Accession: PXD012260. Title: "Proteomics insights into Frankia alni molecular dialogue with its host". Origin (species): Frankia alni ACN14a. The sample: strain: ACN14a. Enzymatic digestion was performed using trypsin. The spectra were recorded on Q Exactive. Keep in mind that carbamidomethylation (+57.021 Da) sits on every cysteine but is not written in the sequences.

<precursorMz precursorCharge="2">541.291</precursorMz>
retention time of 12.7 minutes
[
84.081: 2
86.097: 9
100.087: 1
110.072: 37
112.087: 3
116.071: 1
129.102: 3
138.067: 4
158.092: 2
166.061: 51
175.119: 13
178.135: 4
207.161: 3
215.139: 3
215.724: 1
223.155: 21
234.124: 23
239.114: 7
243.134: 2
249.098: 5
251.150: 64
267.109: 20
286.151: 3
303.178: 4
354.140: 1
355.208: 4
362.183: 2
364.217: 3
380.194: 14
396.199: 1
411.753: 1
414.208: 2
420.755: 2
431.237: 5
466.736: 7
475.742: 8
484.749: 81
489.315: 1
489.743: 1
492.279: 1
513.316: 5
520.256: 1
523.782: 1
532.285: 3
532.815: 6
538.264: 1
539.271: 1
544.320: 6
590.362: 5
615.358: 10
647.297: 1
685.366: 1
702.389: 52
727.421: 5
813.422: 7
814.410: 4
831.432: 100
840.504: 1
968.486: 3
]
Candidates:
1) IHESALQQR, almost certain
Molecular formula: C45H76N16O15
Matched intensity: 77%
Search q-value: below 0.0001
Observed mass: 1080.567 Da
Order not fixed by the main ion series: none
Annotated peaks:
ion	m/z
immonium L/I	86.097
immonium H	110.072
immonium R-NH3	112.087
y1-NH3+	158.092
y1+	175.119
a2+	223.155
int. HE-CO	239.114
int. HE-H2O	249.098
b2+	251.150
int. HE	267.109
y2-NH3+	286.151
y2+	303.178
int. HES	354.140
b3-H2O+	362.183
b3+	380.194
y3-NH3+	414.208
y3+	431.237
y8-H2O++	475.742
y8++	484.749
b5-H2O+	520.256
prec-H2O++	532.285
b5+	538.264
y4+	544.320
y5+	615.358
y6-NH3+	685.366
y6+	702.389
y7-H2O+	813.422
y7-NH3+	814.410
y7+	831.432
y8+	968.486
Another precursor seems to contribute: EILHTVSKR, charge 2, m/z 541.82; its peaks: b2+ 243.134, y4+ 489.315, y5+ 590.362, y6+ 727.421, y7+ 840.504